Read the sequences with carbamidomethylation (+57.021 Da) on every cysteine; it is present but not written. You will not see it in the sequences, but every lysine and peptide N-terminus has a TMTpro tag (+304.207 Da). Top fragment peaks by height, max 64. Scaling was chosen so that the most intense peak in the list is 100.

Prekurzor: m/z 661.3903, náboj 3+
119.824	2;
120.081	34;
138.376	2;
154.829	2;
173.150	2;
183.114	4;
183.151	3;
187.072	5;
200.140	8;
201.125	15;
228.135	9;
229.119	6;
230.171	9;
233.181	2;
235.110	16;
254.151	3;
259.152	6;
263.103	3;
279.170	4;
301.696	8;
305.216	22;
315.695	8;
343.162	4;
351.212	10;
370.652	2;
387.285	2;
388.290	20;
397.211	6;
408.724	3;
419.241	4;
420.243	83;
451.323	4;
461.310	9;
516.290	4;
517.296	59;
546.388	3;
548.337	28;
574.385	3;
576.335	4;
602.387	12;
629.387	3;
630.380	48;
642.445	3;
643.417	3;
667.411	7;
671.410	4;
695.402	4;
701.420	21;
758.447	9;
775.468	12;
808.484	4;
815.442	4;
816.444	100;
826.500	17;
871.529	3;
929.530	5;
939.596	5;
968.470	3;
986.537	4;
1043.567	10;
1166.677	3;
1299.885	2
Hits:
1) DPLADLNIKDFL (confidence 0.99)
Mods: only the fixed ones | Mass error: +5.5 ppm | Intensity explained: 77% | Backbone bonds with an ion: 9 of 11 | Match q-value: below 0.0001 | Taxon: Mus musculus | Precursor neutral mass: 1981.149 Da
Interpreted peaks: 120.081 [imm F], 187.072 [int(AD)], 200.140 [int(LN-CO)], 201.125 [int(DL-CO)], 228.135 [int(LN)], 229.119 [int(DL)], 235.110 [int(DF-CO)], 263.103 [int(DF)], 279.170 [y2], 305.216 [intact tag], 343.162 [int(DLN)], 397.211 [int(PLAD)], 420.243 [b1], 517.296 [b2], 548.337 [int(KD)], 602.387 [a3], 630.380 [b3], 695.402 [int(KDF)], 701.420 [b4], 775.468 [int(NIKD)], 808.484 [y4-H2O], 816.444 [b5], 826.500 [y4], 929.530 [b6], 939.596 [y5], 1043.567 [b7]

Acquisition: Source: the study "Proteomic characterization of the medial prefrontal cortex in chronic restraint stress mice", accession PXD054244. Taxonomy: Mus musculus. Conditions of this sample: material: medial prefrontal cortex. The proteins underwent trypsin digestion. Spectra were acquired on Orbitrap Fusion Lumos.